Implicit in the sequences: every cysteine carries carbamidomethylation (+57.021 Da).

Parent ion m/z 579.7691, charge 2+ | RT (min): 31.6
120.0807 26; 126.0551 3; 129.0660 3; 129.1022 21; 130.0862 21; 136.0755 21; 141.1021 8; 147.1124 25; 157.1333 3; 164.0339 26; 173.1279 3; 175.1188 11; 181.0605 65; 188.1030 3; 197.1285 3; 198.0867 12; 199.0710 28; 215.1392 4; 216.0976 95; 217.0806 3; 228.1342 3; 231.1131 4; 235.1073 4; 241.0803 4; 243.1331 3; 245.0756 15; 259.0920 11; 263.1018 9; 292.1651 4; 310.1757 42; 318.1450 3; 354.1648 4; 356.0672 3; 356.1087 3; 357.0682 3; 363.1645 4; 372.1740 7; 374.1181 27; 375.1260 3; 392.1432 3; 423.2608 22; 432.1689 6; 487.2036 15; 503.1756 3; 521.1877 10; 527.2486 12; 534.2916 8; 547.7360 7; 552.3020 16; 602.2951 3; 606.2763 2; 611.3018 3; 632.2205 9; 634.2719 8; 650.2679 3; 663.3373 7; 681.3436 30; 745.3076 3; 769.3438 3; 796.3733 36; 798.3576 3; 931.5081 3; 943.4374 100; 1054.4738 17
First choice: SQFDEELYK
Posterior probability: 0.99
Molecular formula: C52H75N11O19 | Calculated monoisotopic mass: 1157.5241 Da | Precursor mass error: -0.4 ppm | Intensity explained: 77% | Source protein: Serine--tRNA ligase, cytoplasmic (SARS1, P49591) | Protein positions: 241-249 | Organism: Homo sapiens | Neutral mass: 1157.524 Da | Residues whose order the peaks leave open: S1-Q2
Fragment matches:
120.0807 26 imm. F; 126.0551 3 n/a; 129.0660 3 n/a; 129.1022 21 y1-H2O; 130.0862 21 y1-NH3; 136.0755 21 imm. Y; 141.1021 8 n/a; 147.1124 25 y1; 157.1333 3 n/a; 164.0339 26 n/a; 173.1279 3 n/a; 175.1188 11 n/a; 181.0605 65 n/a; 188.1030 3 a2; 197.1285 3 n/a; 198.0867 12 b2-H2O; 199.0710 28 b2-NH3; 215.1392 4 EL-CO internal; 216.0976 95 b2; 217.0806 3 DE-CO internal; 228.1342 3 n/a; 231.1131 4 n/a; 235.1073 4 FD-CO internal; 241.0803 4 EE-H2O internal; 243.1331 3 EL internal; 245.0756 15 DE internal; 259.0920 11 EE internal; 263.1018 9 FD internal; 292.1651 4 y2-H2O; 310.1757 42 y2; 318.1450 3 n/a; 354.1648 4 EEL-H2O internal; 356.0672 3 n/a; 356.1087 3 DEE-H2O internal; 357.0682 3 n/a; 363.1645 4 b3; 372.1740 7 EEL internal; 374.1181 27 DEE internal; 375.1260 3 n/a; 392.1432 3 FDE internal; 423.2608 22 y3; 432.1689 6 n/a; 487.2036 15 DEEL internal; 503.1756 3 n/a; 521.1877 10 FDEE internal; 527.2486 12 y8-H2O++; 534.2916 8 y4-H2O; 547.7360 7 n/a; 552.3020 16 y4; 602.2951 3 n/a; 606.2763 2 n/a; 611.3018 3 n/a; 632.2205 9 n/a; 634.2719 8 n/a; 650.2679 3 n/a; 663.3373 7 y5-H2O; 681.3436 30 y5; 745.3076 3 n/a; 769.3438 3 n/a; 796.3733 36 y6; 798.3576 3 n/a; 931.5081 3 n/a; 943.4374 100 y7; 1054.4738 17 y8-NH3

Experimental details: The origin of the sample is Homo sapiens. Ions fragmented via HCD.